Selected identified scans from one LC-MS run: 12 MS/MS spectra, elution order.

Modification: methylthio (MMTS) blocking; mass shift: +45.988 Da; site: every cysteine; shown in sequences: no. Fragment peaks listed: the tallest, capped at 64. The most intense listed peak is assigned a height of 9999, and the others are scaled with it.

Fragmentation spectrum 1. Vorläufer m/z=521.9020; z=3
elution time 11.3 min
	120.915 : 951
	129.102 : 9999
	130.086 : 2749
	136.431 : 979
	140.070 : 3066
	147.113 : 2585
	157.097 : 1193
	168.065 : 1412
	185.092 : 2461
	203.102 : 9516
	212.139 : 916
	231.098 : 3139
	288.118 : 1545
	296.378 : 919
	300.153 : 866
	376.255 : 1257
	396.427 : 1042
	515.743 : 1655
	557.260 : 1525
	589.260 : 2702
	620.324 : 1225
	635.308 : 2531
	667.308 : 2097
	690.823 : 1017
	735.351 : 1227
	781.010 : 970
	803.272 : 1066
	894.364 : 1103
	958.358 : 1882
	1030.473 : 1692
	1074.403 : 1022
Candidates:
1. TEGVM(ox)GTHDEDTKK (0.99)
Identified fragments:
ion	m/z
y1-H2O	129.102
a2	203.102
b2	231.098
y1-NH3	130.086
y10++	589.260
y1	147.113
y12-CH4SO++	635.308
y12++	667.308
y9	1030.473
y9++	515.743
b3	288.118
y10-CH4SO++	557.260
y3	376.255
y6	735.351
y5	620.324
int(GV)	157.097

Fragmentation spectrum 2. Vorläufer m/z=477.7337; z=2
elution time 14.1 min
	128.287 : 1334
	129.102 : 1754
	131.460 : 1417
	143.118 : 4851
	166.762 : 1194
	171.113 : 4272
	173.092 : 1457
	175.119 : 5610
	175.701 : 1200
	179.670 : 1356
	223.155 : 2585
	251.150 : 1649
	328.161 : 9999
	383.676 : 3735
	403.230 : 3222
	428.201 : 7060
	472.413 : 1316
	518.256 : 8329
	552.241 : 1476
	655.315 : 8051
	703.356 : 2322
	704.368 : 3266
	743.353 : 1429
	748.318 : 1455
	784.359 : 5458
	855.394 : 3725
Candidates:
1. VAEHDVER (0.99)
Identified fragments:
ion	m/z
y5++	328.161
y4	518.256
y5	655.315
y7++	428.201
y1	175.119
y6	784.359
a2	143.118
b2	171.113
y6-H2O++	383.676
y7	855.394
y3	403.230
b5	552.241

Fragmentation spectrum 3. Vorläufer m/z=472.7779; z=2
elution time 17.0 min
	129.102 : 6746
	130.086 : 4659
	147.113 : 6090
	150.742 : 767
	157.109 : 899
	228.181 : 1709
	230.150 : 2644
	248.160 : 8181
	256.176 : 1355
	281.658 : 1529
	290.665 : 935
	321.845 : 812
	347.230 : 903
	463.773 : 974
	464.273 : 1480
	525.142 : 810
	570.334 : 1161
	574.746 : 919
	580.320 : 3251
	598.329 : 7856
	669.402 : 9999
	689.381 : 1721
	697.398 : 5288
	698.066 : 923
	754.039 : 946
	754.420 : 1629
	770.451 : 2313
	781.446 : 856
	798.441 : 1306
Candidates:
1. RVPGTSVTK (0.98)
Identified fragments:
ion	m/z
a7	669.402
y2	248.160
b6	598.329
y1-H2O	129.102
y1	147.113
b7	697.398
y1-NH3	130.086
b6-H2O	580.320
y2-H2O	230.150
a8	770.451
y7	689.381
a2	228.181
b2	256.176
b8	798.441
a6	570.334
prec-H2O++	463.773
b6-H2O++	290.665
y3	347.230

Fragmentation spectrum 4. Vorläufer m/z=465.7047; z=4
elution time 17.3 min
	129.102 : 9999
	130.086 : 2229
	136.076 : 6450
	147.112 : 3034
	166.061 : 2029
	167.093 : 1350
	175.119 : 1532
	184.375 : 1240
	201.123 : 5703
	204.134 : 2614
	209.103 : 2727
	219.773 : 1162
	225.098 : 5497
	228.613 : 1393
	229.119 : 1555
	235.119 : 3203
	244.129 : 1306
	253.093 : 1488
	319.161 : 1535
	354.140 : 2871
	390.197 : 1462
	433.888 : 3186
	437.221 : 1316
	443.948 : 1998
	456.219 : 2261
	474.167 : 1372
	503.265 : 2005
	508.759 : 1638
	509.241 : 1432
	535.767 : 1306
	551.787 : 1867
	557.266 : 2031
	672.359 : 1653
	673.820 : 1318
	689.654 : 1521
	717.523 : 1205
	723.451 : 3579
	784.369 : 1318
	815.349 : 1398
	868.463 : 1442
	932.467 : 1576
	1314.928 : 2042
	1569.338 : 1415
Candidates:
1. SHEVKDEGYEETHDGK (0.99)
Identified fragments:
ion	m/z
y1-H2O	129.102
immonium Y	136.076
b2	225.098
y1	147.112
b3	354.140
y2	204.134
y4	456.219
y1-NH3	130.086
y5	557.266
y15++++	443.948
y3	319.161
y7	815.349
y4++	228.613

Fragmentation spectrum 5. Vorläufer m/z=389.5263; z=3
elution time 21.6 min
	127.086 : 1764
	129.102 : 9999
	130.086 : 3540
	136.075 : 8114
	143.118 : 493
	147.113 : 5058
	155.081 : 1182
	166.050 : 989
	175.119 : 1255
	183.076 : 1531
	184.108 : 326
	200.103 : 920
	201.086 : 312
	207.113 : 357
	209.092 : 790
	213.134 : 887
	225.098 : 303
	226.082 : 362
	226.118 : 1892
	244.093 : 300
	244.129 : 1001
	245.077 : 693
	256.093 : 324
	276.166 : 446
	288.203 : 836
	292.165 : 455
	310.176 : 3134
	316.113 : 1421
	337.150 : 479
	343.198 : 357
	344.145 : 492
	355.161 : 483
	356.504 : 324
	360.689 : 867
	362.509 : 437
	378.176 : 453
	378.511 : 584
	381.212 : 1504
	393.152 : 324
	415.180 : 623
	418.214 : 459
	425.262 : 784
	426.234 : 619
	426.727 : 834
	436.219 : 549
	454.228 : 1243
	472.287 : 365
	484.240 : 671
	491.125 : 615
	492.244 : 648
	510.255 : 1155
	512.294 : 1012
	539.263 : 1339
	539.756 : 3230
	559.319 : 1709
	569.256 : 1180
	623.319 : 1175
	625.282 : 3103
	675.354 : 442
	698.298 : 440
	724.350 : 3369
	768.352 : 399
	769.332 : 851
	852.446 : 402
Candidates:
1. AQDKVDEAYK (0.99)
Identified fragments:
ion	m/z
y1-H2O	129.102
immonium Y	136.075
y1	147.113
y1-NH3	130.086
y6	724.350
y9-NH3++	539.756
y2	310.176
y5	625.282
b2-NH3	183.076
y3	381.212
int(DEA)	316.113
y9-H2O++	539.263
y4	510.255
int(DK)	244.129
b2	200.103
b7-NH3	769.332
y7++	426.727
int(DE)	245.077
y8++	484.240
y4-H2O	492.244
int(VDEA)	415.180
int(VDE)	344.145
y7-NH3++	418.214
y2-H2O	292.165
y7	852.446
b7-H2O	768.352
int(DKV)	343.198
int(EA)	201.086
int(QD)	244.093

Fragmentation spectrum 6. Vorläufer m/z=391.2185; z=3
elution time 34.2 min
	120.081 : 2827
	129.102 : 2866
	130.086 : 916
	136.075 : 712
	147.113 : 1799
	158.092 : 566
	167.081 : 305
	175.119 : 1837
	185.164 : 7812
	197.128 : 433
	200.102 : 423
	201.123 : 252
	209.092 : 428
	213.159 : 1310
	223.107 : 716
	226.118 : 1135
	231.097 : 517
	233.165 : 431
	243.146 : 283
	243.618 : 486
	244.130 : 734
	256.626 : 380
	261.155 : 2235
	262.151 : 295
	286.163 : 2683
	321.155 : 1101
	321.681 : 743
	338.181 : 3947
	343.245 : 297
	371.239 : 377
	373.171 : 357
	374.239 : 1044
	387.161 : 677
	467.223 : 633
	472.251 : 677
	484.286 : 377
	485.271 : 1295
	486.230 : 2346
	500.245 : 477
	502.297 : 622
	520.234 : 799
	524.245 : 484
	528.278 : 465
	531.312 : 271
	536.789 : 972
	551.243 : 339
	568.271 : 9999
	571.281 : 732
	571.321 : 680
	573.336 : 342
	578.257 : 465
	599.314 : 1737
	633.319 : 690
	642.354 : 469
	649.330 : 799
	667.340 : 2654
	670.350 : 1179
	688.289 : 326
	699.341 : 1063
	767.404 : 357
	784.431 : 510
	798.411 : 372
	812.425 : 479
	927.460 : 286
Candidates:
1. VDRDLAQINK (0.99)
Identified fragments:
ion	m/z
y1-H2O	129.102
b4	486.230
y2	261.155
y1	147.113
b5	599.314
y4-NH3	485.271
b6	670.350
y3	374.239
y9++	536.789
y1-NH3	130.086
y2-NH3	244.130
a5	571.321
int(DRD)	387.161
y4	502.297
b4++	243.618
int(DRDL)	500.245
a6	642.354
y9-NH3++	528.278
y4-H2O	484.286
b7	798.411
y5	573.336
y2-H2O	243.146

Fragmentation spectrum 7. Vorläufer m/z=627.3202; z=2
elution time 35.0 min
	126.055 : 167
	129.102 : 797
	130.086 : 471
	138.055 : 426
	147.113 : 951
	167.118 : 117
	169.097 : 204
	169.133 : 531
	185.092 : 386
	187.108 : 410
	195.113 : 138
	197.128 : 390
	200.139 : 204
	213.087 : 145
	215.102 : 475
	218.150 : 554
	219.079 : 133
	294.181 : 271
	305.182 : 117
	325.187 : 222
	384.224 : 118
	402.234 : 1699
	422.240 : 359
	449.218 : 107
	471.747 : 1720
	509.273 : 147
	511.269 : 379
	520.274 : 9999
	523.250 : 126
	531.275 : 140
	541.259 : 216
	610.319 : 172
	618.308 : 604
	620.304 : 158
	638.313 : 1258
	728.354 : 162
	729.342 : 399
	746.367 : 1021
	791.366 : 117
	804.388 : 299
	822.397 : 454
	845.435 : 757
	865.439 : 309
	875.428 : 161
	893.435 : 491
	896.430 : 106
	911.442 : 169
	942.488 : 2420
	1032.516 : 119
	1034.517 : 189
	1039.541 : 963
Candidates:
1. VDPPVQSEPSAK (0.99)
Identified fragments:
ion	m/z
y10++	520.274
y9	942.488
y9++	471.747
y4	402.234
int(PPVQSE)	638.313
y7	746.367
y10	1039.541
y1	147.113
y1-H2O	129.102
y8	845.435
y6	618.308
y2	218.150
int(PV-CO)	169.133
b2	215.102
y1-NH3	130.086
a2	187.108
y7-NH3	729.342
int(PV)	197.128
int(PS)	185.092
y10-H2O++	511.269
int(PPVQ)	422.240
int(PPV)	294.181
int(PVQ)	325.187
int(PVQSE)	541.259
y2-H2O	200.139
y7-H2O	728.354
int(PPVQS)	509.273
int(DP)	213.087
y5	531.275
int(PP)	195.113
y4-H2O	384.224
int(PP-CO)	167.118
y3	305.182

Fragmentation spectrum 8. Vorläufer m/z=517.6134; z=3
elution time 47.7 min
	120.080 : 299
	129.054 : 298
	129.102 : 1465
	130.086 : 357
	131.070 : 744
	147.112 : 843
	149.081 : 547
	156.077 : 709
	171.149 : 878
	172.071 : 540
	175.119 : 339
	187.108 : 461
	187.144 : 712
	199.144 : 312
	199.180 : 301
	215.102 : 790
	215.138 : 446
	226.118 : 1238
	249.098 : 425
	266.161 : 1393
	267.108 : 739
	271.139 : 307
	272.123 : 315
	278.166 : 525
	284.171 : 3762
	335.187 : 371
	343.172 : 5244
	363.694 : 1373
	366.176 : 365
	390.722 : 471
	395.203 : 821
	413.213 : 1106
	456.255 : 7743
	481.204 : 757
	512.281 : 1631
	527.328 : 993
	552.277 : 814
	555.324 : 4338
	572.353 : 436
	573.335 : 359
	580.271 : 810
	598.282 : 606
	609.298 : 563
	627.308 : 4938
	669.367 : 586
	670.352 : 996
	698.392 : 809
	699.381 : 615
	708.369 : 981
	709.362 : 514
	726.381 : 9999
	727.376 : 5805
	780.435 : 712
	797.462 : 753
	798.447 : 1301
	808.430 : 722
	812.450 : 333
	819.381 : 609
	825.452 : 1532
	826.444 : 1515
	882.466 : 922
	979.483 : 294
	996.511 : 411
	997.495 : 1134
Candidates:
1. RADIVNGVVDVEHK (0.99)
Identified fragments:
ion	m/z
b7	726.381
b4	456.255
b3	343.172
y5	627.308
b5	555.324
y2	284.171
y4	512.281
b8	825.452
y1-H2O	129.102
y2-H2O	266.161
b7++	363.694
y3	413.213
a5	527.328
y8	882.466
int(VV-CO)	171.149
y1	147.112
y3-H2O	395.203
a7	698.392
int(VD)	215.102
int(DVEH)	481.204
a8	797.462
int(EH)	267.108
b8-NH3	808.430
b6	669.367
y5-H2O	609.298
int(NG)	172.071
b5++	278.166
b7-NH3	709.362
int(VD-CO)	187.108
int(EH-H2O)	249.098
y9	996.511
b6++	335.187
int(VEH)	366.176
y1-NH3	130.086
int(VV)	199.144
int(VNG)	271.139
y9-NH3	979.483

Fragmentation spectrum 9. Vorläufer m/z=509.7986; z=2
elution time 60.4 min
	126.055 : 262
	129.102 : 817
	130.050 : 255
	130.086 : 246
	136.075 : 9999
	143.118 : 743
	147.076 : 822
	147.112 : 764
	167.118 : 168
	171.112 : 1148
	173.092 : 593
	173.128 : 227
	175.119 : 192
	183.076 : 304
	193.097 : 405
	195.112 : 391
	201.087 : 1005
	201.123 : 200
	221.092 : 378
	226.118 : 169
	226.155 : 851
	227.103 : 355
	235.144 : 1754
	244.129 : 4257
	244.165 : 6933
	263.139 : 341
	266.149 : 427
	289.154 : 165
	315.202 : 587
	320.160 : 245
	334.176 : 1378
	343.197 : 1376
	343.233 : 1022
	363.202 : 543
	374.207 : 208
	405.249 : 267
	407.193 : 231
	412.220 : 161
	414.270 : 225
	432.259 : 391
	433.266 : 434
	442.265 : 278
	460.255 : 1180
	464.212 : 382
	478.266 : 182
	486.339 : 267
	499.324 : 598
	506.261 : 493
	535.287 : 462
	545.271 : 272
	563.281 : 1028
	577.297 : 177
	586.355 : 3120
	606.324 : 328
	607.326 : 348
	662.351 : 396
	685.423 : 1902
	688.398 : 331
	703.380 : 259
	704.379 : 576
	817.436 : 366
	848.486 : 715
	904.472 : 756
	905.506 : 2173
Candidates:
1. LGYVSGVVPK (0.99)
Identified fragments:
ion	m/z
immonium Y	136.075
y2	244.165
int(VSG)	244.129
y6	586.355
y9	905.506
y7	685.423
int(YV-CO)	235.144
b3	334.176
int(VSGV)	343.197
b2	171.112
y3	343.233
y2-H2O	226.155
y1-H2O	129.102
y1	147.112
a2	143.118
y8	848.486
y5	499.324
int(GY-CO)	193.097
int(GY)	221.092
int(YV)	263.139
y1-NH3	130.086
int(GYV)	320.160
int(GYVS)	407.193
b6	577.297
int(VSG-H2O)	226.118
Likely co-fragmented peptide: ISESDLVVR (2+, m/z 509.28): y1 175.119, b2 201.123, y4 486.339, y6 688.398, y7 817.436, y8 904.472

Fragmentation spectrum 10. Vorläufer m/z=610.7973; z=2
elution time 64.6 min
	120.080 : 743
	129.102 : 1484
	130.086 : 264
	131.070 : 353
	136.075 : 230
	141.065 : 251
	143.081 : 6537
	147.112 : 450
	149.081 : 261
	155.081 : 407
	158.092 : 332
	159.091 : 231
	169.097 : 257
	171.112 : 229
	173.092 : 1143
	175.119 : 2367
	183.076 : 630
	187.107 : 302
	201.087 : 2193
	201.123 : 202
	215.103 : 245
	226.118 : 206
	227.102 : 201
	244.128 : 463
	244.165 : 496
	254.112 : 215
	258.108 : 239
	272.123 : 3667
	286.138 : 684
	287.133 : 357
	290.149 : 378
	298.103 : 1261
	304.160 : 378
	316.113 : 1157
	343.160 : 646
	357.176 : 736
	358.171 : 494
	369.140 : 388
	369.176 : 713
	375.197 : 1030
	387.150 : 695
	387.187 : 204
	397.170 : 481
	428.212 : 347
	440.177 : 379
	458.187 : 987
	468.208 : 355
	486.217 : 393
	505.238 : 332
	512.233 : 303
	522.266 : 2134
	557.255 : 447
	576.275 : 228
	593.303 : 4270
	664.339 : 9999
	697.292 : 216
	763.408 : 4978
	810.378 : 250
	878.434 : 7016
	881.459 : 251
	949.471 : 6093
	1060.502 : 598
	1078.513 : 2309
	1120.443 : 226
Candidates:
1. AAEADVAAFAER (0.99)
Identified fragments:
ion	m/z
y6	664.339
y8	878.434
b2	143.081
y9	949.471
y7	763.408
y5	593.303
b3	272.123
y1	175.119
y10	1078.513
int(AE)	201.087
y4	522.266
int(EAD-H2O)	298.103
int(EAD)	316.113
int(AE-CO)	173.092
y3	375.197
b5	458.187
immonium F	120.080
int(ADVA)	357.176
int(AEAD)	387.150
int(ADV)	286.138
b4	343.160
int(AE-H2O)	183.076
y10-H2O	1060.502
y3-NH3	358.171
a3	244.128
b6	557.255
b5-H2O	440.177
int(AAF)	290.149
y2	304.160
y2-NH3	287.133
y4-NH3	505.238
y1-NH3	158.092
int(DV-CO)	187.107
int(DV)	215.103
int(VA)	171.112
y5-NH3	576.275
b3-H2O	254.112

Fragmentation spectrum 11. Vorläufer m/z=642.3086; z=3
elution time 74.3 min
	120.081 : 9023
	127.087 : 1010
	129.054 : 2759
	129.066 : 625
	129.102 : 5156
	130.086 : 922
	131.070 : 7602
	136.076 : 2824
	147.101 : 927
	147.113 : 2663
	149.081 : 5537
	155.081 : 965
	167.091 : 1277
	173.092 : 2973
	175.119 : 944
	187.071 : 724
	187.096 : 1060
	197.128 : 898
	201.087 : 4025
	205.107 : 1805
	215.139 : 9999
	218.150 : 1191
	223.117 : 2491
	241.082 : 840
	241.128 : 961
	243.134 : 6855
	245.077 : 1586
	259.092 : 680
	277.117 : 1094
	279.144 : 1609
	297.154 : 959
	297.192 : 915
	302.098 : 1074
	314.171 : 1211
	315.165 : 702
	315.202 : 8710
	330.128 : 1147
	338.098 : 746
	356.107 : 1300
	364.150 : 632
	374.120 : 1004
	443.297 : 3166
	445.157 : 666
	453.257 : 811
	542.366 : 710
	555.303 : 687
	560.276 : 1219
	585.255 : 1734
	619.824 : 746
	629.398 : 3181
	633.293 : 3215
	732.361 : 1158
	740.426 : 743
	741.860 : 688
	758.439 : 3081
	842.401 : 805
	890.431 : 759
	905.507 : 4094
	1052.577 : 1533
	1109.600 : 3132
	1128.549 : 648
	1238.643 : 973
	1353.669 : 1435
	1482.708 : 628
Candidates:
1. LEAEEDEGFFESVKPAK (0.99)
Identified fragments:
ion	m/z
a2	215.139
immonium F	120.081
y3	315.202
b2	243.134
y1-H2O	129.102
y8	905.507
int(EA)	201.087
y6	629.398
y4	443.297
y10	1109.600
y7	758.439
int(EA-CO)	173.092
y1	147.113
int(ED)	245.077
y9	1052.577
y12	1353.669
int(EED-H2O)	356.107
b3	314.171
y2	218.150
int(EAE)	330.128
int(FE)	277.117
int(DEG)	302.098
int(EED)	374.120
y11	1238.643
y1-NH3	130.086
y3-H2O	297.192
int(EE-H2O)	241.082
y8++	453.257
y11++	619.824
y7-H2O	740.426
int(EG)	187.071
y5	542.366
y13++	741.860
y10++	555.303
int(EE)	259.092
int(AEED)	445.157
int(FES)	364.150
y13	1482.708

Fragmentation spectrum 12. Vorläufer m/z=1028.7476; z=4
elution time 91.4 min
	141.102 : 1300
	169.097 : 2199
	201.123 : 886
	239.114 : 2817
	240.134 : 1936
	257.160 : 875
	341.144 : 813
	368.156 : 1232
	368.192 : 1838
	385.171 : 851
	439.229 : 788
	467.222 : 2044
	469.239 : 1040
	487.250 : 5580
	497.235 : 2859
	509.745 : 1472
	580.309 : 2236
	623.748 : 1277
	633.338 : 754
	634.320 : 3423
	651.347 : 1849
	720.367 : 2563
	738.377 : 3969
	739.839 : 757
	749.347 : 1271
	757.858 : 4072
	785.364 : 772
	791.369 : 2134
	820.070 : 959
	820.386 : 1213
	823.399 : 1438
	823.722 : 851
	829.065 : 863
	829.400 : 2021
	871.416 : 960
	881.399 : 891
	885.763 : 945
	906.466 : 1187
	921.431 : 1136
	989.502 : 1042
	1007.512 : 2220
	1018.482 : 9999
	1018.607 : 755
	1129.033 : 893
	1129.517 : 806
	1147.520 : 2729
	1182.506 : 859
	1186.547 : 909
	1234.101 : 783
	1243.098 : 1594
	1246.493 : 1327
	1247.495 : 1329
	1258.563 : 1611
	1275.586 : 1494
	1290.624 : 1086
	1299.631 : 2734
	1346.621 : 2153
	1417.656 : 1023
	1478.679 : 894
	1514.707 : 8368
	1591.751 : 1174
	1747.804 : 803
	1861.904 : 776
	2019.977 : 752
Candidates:
1. HTEVIASPATPAEQHDEKDTVDILPAAQEPTADFPQDK (0.99)
Identified fragments:
ion	m/z
y9	1018.482
y14	1514.707
y4	487.250
y14++	757.858
b7	738.377
y5	634.320
int(PAAQE)	497.235
b2	239.114
b24++	1299.631
y10	1147.520
b7-H2O	720.367
b5	580.309
b10	1007.512
int(PA)	169.097
y12	1346.621
b22+++	791.369
b4	467.222
b23+++ iso1	829.400
int(PAA)	240.134
b6	651.347
int(PAAQ)	368.192
y11-NH3	1258.563
b23++	1243.098
y11	1275.586
y9++	509.745
int(PA-CO)	141.102
y6	749.347
b3	368.156
y7	820.386
b9	906.466
y8	921.431
b24-H2O++	1290.624
b10-H2O	989.502
y4-H2O	469.239
y13	1417.656
b22++	1186.547
b21++	1129.033
int(TV)	201.123
b23+++	829.065
int(PTAD)	385.171
int(PQD)	341.144
y10-H2O	1129.517
a4	439.229
b23-H2O++	1234.101
b35++	1861.904
b6-H2O	633.338

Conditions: Sample organism: Marchantia polymorpha. The digest was prepared with trypsin. Fragmentation: HCD; instrument: Orbitrap Exploris 480.